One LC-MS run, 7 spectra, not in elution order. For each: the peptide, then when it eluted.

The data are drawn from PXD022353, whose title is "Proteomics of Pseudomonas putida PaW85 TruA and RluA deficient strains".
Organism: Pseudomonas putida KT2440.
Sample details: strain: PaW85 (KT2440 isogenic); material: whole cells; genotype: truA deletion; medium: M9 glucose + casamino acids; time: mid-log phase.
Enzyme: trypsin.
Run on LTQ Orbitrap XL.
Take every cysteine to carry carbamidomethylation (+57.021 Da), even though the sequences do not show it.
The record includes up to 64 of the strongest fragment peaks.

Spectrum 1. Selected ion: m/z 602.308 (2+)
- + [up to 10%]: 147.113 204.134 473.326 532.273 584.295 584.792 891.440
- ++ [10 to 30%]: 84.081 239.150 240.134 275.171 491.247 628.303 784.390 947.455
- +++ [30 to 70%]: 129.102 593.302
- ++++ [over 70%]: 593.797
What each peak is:
y1 +K 147.113
y2 +G 204.134
y3 +A 275.171
y5 +SE 491.247
y6 +H 628.303
y8 +GV 784.390
y9 +Y 947.455
y1-18 129.102
b2-18 239.150
b2-17 240.134
parent-18^2+ 593.302
parent-17^2+ 593.797
imm K-17 84.081
Peptide: QKYGVHSEAGK
Confidence in the match: 0.99
Elution time: 28.0 minutes

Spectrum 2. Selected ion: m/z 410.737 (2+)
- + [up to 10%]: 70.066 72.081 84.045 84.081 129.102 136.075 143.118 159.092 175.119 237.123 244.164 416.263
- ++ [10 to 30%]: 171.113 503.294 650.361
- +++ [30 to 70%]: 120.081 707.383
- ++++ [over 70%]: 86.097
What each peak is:
y1 +R 175.119
y3 +QL 416.263
y4 +S 503.294
y5 +F 650.361
y6 +G 707.383
b2 +LG 171.113
a2 143.118
imm Q-17 84.045
imm L/I 86.097
imm F 120.081
Peptide: LGFSQLR
Confidence in the match: 0.99
Elution time: 109.0 minutes

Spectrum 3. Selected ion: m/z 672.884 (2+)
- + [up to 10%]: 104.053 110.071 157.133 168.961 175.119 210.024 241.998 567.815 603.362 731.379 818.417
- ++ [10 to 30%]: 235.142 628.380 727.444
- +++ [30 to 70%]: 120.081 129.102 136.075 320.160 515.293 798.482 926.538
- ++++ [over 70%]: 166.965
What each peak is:
y1 +R 175.119
y5 515.293
y6 +L 628.380
y7 +V 727.444
y8 +A 798.482
y9 +Q 926.538
b3 +GVY 320.160
a2 129.102
imm Y 136.075
Peptide: GVYVQAVLPAATR
Confidence in the match: 0.99
Elution time: 132.5 minutes

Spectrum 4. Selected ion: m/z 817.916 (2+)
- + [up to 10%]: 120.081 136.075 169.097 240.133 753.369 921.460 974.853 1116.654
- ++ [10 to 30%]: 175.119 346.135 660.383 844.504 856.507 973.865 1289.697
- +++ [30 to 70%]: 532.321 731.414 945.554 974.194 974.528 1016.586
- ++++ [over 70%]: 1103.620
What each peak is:
y1 +R 175.119
y4 +PIF 532.321
y5 +Q 660.383
y6 +A 731.414
y7 +L 844.504
y8 +T 945.554
y9 +A 1016.586
y10 +S 1103.620
y11 +W 1289.697
b4 346.135
imm F 120.081
Peptide: SGNSWSATLAQPIFR
Confidence in the match: 0.99
Elution time: 181.2 minutes

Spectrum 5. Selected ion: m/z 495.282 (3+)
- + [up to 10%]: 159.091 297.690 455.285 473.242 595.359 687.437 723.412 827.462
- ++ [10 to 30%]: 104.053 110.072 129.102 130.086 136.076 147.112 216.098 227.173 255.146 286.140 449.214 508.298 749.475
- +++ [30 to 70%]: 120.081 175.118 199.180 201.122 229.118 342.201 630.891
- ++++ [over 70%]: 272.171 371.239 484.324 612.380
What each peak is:
y1 +R 175.118
y2 +P 272.171
y3 +V 371.239
y4 +L 484.324
y5 +Q 612.380
y7 +SQ 827.462
b2 +ID 229.118
b3 +L 342.201
b4 +I 455.285
y2-17 255.146
y5-17 595.359
y6-17 723.412
a2 201.122
internal LI-28 199.180
internal SQ 216.098
internal LI 227.173
internal DLIM 473.242
imm M 104.053
Peptide: IDLIMASQQLVPR
Confidence in the match: 0.99
Elution time: 192.1 minutes

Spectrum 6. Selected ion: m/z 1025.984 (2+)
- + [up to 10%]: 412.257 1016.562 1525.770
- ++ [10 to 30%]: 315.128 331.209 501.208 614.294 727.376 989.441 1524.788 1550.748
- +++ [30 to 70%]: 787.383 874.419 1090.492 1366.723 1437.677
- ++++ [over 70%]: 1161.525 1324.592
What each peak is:
y7 787.383
y8 +S 874.419
y9 +D 989.441
y10 +T 1090.492
y11 +A 1161.525
y12 +Y 1324.592
y13 +L 1437.677
y14 +L 1550.748
b3 +ADQ 315.128
b4 +W 501.208
b5 +L 614.294
b6 +L 727.376
Peptide: ADQWLLYATDSPWAGNSR
Confidence in the match: 0.99
Elution time: 205.3 minutes

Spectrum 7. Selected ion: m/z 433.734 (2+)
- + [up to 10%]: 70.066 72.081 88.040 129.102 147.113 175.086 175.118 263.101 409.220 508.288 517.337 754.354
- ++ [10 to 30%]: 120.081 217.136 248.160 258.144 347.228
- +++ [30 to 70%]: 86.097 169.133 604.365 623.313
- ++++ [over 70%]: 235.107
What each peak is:
y1 +K 147.113
y2 +T 248.160
y3 +V 347.228
y5 +AV 517.337
y6 +S 604.365
b2 +DF 263.101
y1-18 129.102
a1 88.040
a2 235.107
internal SAV 258.144
imm V 72.081
imm F 120.081
Peptide: DFSAVVTK
Confidence in the match: 0.99
Probable second peptide in the scan: LMDVYAR (2+, m/z 434.22): y1 175.118, y3 409.220, y4 508.288, y5 623.313, y6 754.354
Elution time: 85.6 minutes